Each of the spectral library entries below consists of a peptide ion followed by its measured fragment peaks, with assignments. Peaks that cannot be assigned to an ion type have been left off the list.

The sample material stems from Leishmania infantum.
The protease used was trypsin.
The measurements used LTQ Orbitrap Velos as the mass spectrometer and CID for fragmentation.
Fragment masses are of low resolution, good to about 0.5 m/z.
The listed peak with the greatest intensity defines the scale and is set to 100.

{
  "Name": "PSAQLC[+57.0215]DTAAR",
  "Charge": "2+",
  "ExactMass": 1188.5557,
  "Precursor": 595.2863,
  "mass": [175.27, 185.14, 238.28, 246.26, 256.19, 317.32, 356.27, 367.29, 384.27, 385.31, 400.34, 418.32, 419.40, 458.95, 479.36, 480.29, 497.23, 498.29, 533.25, 534.26, 657.44, 693.35, 694.32, 772.42, 773.40, 806.46, 807.49, 917.51, 918.46, 934.53, 935.62, 997.50, 1005.55, 1006.55, 1015.52, 1074.58, 1092.65, 1093.56],
  "int": [2, 5, 7, 5, 6, 7, 3, 3, 25, 6, 3, 44, 6, 8, 4, 5, 22, 3, 29, 5, 5, 100, 29, 33, 8, 79, 26, 6, 3, 30, 9, 2, 37, 13, 6, 6, 17, 14],
  "ion": ["y1", "b2", "b3-H2O", "y2", "b3", "y3", "a4", "b4-NH3", "b4", "b4 M+1", "y4-H2O", "y4", "y4 M+1", "y8-H2O(2+)", "b5-H2O", "b5-NH3", "b5", "b5 M+1", "y5", "y5 M+1", "b6", "y6", "y6 M+1", "b7", "b7 M+1", "y7", "y7 M+1", "y8-NH3", "y8-NH3 M+1", "y8", "y8 M+1", "b10-H2O", "y9", "y9 M+1", "b10", "y10-H2O", "y10", "y10 M+1"]
}
ID confidence: 0.99

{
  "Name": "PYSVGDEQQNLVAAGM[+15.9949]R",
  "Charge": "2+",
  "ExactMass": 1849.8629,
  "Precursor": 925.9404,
  "mass": [379.33, 429.22, 450.19, 521.30, 522.41, 619.33, 620.36, 621.34, 847.64, 848.67, 858.41, 876.50, 917.36, 975.65, 976.55, 1100.66, 1103.68, 1104.72, 1232.66, 1233.78, 1312.71, 1330.80, 1331.74, 1401.79, 1404.78, 1405.76, 1472.81, 1473.83],
  "int": [35, 20, 35, 100, 22, 41, 45, 19, 85, 18, 37, 92, 66, 54, 34, 27, 38, 30, 59, 22, 34, 76, 33, 38, 73, 48, 30, 25],
  "ion": ["y3", "b4-H2O", "y4", "y5", "y5 M+1", "b6", "y6", "y6 M+1", "y8", "y8 M+1", "b8-H2O", "b8", "precursor-H2O(2+)", "y9", "y9 M+1", "b10-H2O", "y10", "y10 M+1", "y11", "y11 M+1", "b12-H2O", "b12", "b12 M+1", "b13", "y13", "y13 M+1", "b14", "b14 M+1"]
}
ID confidence: 0.99

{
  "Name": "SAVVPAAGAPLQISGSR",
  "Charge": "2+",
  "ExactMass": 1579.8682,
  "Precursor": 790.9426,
  "mass": [258.19, 357.30, 406.32, 578.30, 596.40, 613.03, 647.51, 662.54, 724.51, 725.68, 782.18, 857.59, 858.66, 928.55, 929.60, 967.73, 985.59, 986.62, 1127.65, 1175.82, 1224.68, 1225.70, 1406.69],
  "int": [9, 6, 4, 3, 9, 100, 5, 18, 20, 7, 12, 22, 14, 9, 6, 4, 27, 12, 3, 3, 61, 41, 3],
  "ion": ["b3", "b4", "y4", "b7-H2O", "b7", "y13(2+)", "y6", "y14(2+)", "b9", "b9 M+1", "precursor-H2O(2+)", "y8", "y8 M+1", "y9", "y9 M+1", "y10-H2O", "y10", "y10 M+1", "y12", "b13", "y13", "y13 M+1", "b16"]
}
ID confidence: 0.99